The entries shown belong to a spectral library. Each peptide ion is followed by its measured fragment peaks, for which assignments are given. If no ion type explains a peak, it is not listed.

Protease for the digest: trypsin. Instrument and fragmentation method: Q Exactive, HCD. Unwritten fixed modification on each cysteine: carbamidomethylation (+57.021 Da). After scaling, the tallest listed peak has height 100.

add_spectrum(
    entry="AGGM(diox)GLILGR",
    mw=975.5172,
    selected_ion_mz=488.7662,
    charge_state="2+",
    peakList=[
    (112.087, 7, "immonium R-NH3"),
    (129.066, 26, "b2"),
    (158.092, 12, "a3"),
    (175.119, 70, "y1"),
    (186.087, 24, "b3"),
    (193.063, 12, "GM(diox)-CO internal"),
    (215.114, 7, "y2-NH3"),
    (221.059, 30, "GM(diox) internal"),
    (232.140, 49, "y2"),
    (278.079, 32, "GGM(diox) internal"),
    (321.124, 6, "a4"),
    (328.198, 7, "y3-NH3"),
    (335.103, 6, "GGM(diox)G internal"),
    (345.223, 69, "y3"),
    (349.119, 10, "b4"),
    (391.165, 6, "GM(diox)GL internal"),
    (458.307, 82, "y4"),
    (491.226, 17, "a6"),
    (519.225, 8, "b6"),
    (571.395, 18, "y5"),
    (628.413, 100, "y6"),
    (791.443, 20, "y7"),
    (848.464, 28, "y8"),
    (905.484, 27, "y9")
]
)
Chance of being right: 0.90

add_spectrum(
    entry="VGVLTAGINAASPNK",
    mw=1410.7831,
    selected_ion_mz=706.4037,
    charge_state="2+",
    peakList=[
    (115.087, 14, "AA-CO internal"),
    (129.102, 29, "a2"),
    (130.086, 9, "y1-NH3"),
    (143.082, 10, "AA internal"),
    (143.118, 8, "GI-CO internal"),
    (147.112, 14, "y1"),
    (157.097, 21, "b2"),
    (171.113, 9, "GI internal"),
    (185.165, 12, "VL-CO internal"),
    (187.144, 7, "LT-CO internal"),
    (197.128, 11, "LT-H2O internal"),
    (212.102, 12, "PN internal"),
    (213.159, 7, "VL internal"),
    (215.139, 26, "LT internal"),
    (228.170, 8, "a3"),
    (242.149, 6, "AGI internal"),
    (256.165, 100, "b3"),
    (261.156, 9, "y2"),
    (270.180, 15, "GVL internal"),
    (340.198, 7, "y3-H2O"),
    (341.181, 7, "y3-NH3"),
    (341.253, 11, "a4"),
    (358.208, 75, "y3"),
    (369.248, 7, "b4"),
    (371.227, 8, "GVLT internal"),
    (427.227, 8, "y4-H2O"),
    (445.240, 49, "y4"),
    (452.284, 7, "b5-H2O"),
    (516.276, 15, "y5"),
    (523.321, 7, "b6-H2O"),
    (587.315, 15, "y6"),
    (701.357, 36, "y7"),
    (814.446, 14, "y8"),
    (853.446, 7, "y9-H2O"),
    (871.463, 66, "y9"),
    (942.498, 58, "y10"),
    (1043.545, 73, "y11"),
    (1156.628, 25, "y12")
]
)
Chance of being right: 0.99